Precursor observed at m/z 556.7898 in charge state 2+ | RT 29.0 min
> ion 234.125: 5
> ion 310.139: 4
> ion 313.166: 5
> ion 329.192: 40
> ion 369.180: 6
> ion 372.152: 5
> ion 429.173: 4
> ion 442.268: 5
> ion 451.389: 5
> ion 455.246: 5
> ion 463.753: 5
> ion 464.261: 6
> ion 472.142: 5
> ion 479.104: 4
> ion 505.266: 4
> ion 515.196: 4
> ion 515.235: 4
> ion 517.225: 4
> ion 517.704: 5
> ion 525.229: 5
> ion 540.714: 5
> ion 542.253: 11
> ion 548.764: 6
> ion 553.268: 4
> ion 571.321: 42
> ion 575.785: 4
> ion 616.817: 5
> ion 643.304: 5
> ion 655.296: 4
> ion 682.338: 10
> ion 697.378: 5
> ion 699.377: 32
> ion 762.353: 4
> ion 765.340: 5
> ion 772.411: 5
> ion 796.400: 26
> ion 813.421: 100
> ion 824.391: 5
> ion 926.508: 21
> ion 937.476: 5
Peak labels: y7 813.421 | y5 571.321 | y3 329.192 | y6 699.377 | y7-NH3 796.400 | y8 926.508 | b5 542.253 | b8-NH3 824.391 | b5-NH3 525.229 | y8²⁺ 463.753 | y8-NH3²⁺ 455.246 | NQE internal 372.152
Best hit: DAINQEIGPR (99%)
Modifications: none
Chemical formula: C46H77N15O17
Calculated monoisotopic mass: 1111.5622 Da
Intensity explained: 68%
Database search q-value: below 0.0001
Protein match: Pectate lyase (BKM63_19820, A0A1J7BNB4)
Position in protein: 344-353
Protein's organism: Flavobacterium johnsoniae
Order not shown by the fragments: D1-A2, E6-I7, G8-R10

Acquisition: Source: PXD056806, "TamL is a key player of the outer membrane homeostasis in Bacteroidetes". Source organism: Flavobacterium johnsoniae. Sample conditions: medium: CYE medium. Protease for the digest: trypsin. Which instrument? timsTOF Pro.